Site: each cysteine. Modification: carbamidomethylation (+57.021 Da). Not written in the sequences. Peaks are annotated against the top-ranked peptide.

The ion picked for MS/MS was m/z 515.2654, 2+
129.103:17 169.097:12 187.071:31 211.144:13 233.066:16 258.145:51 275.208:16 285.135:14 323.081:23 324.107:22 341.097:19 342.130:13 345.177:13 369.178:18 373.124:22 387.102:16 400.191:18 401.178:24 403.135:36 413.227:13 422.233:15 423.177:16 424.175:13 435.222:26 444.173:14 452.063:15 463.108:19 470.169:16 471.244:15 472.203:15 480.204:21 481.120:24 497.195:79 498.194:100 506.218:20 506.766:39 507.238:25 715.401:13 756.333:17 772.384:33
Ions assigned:
ion	m/z
y3	258.145
y4	345.177
y7	715.401
y8(2+)	422.233
b2	187.071
b4	444.173
b7	772.384
b8(2+)	435.222
y8-18(2+)	413.227
Interpretation: ADQEKISPAA, 0.99
Modifications: none; Theoretical neutral mass: 1028.5138 Da; Mass error: +2.3 ppm; Matched intensity: 22%; Cleavages seen: 6 of 9; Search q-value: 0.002; Protein's organism: Homo sapiens; Observed mass: 1028.516 Da; Residues whose order the peaks leave open: A1-D2, K5-I6

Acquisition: Source species: Homo sapiens. Sample conditions: strain: A375; material: melanoma cells; extract: MHC class I immunopeptides (mild acid elution); method: Orbitrap Astral, data dependent acquisition. Proteolytic digestion was not part of the sample preparation. Fragmentation was carried out by HCD.